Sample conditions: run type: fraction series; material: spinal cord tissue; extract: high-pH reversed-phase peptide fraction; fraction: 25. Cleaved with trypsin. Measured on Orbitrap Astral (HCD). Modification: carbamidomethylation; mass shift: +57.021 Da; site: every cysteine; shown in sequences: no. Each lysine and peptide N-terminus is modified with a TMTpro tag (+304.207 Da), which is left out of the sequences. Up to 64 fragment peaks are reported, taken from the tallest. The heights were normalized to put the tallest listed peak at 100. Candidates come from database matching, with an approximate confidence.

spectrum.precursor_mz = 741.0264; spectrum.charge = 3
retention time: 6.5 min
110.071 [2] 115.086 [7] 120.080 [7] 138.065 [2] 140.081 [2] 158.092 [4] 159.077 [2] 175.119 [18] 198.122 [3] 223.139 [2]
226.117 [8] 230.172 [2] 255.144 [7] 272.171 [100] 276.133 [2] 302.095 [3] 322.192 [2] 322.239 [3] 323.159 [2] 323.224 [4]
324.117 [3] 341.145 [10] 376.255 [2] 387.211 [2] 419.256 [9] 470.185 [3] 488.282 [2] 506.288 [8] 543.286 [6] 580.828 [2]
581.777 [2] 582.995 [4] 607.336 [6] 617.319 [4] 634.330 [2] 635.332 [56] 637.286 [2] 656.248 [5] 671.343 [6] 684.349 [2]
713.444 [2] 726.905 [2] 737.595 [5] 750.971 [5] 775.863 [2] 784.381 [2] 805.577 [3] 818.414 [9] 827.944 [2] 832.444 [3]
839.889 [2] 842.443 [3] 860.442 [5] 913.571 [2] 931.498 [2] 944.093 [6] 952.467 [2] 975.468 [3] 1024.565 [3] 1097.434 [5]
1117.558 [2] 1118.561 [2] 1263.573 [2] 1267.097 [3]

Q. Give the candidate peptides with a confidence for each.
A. NSEPQDEGELFQGVDPR (99%)

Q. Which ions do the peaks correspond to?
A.
mz,ion
175.119,y1
272.171,y2
543.286,y5
671.343,y6
818.414,y7
931.498,y8
1117.558,y10
419.256,b1
506.288,b2
635.332,b3
860.442,b5
975.468,b6
158.092,y1-17
255.144,y2-17
488.282,b2-18
617.319,b3-18
607.336,a3
832.444,a5
198.122,int(PQ-28)
226.117,int(PQ)
276.133,int(FQ)
302.095,int(DEG)
341.145,int(PQD)
470.185,int(EPQD)
656.248,int(PQDEGE)
120.080,imm F
1118.561,y10 M+1